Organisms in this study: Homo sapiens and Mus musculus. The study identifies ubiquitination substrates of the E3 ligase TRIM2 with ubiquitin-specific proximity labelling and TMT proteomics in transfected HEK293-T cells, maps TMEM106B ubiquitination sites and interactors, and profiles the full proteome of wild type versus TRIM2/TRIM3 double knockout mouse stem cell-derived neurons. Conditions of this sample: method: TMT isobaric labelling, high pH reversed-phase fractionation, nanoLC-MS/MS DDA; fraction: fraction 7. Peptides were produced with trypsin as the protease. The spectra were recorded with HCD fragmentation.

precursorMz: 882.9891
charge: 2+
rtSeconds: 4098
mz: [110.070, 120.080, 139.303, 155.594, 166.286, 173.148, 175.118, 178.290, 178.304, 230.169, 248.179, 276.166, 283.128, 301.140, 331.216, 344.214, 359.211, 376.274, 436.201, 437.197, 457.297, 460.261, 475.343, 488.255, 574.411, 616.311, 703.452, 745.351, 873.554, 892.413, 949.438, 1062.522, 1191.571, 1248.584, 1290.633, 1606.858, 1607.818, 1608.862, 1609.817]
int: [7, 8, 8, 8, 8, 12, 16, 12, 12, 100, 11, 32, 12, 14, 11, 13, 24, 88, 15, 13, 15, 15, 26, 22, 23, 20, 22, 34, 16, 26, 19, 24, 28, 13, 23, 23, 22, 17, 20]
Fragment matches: 120.080 (imm F), 230.169 (tag ion), 331.216 (a_1), 359.211 (b_1), 376.274 (y_1), 460.261 (a_2), 475.343 (y_2), 488.255 (b_2), 574.411 (y_3), 616.311 (b_3), 703.452 (y_4), 745.351 (b_4), 873.554 (y_6), 892.413 (b_5), 949.438 (b_6), 1062.522 (b_7), 1191.571 (b_8), 1290.633 (b_9)
Best match: [TMT6plex]-EEQEFGIEVVK[TMT6plex], secure
Elemental formula: C74[13C]8H131N15[15N]2O25
Calculated mass: 1763.9711 Da
Error: -4.2 ppm
Observed mass: 1763.964 Da
Residues whose order the peaks leave open: none